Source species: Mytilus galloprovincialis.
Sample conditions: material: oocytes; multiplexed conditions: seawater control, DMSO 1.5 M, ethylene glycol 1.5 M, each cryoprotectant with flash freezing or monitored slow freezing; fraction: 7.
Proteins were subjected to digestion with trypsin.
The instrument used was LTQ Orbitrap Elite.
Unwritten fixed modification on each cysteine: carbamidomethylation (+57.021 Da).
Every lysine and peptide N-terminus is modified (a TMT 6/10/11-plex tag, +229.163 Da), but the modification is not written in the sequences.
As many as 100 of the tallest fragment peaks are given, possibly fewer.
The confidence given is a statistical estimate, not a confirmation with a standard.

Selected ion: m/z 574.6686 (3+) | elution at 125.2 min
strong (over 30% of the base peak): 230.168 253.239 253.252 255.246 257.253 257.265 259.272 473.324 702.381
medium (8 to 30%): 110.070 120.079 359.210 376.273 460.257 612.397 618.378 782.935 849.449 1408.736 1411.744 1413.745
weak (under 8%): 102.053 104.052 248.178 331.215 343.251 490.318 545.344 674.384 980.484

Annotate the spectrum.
{"230.168": "intact tag", "473.324": "y2", "702.381": "b4", "120.079": "immonium F", "376.273": "y1", "849.449": "b5", "460.257": "b2", "612.397": "y3-NH3", "359.210": "b1", "980.484": "b6", "674.384": "a4", "545.344": "a3", "104.052": "immonium M", "102.053": "immonium E", "331.215": "a1"}

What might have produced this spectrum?
ETLEFMLRPK (99%)

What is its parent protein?
AP-3 complex subunit delta (MGAL_10B013723, A0A8B6GT04), residues 501 to 510.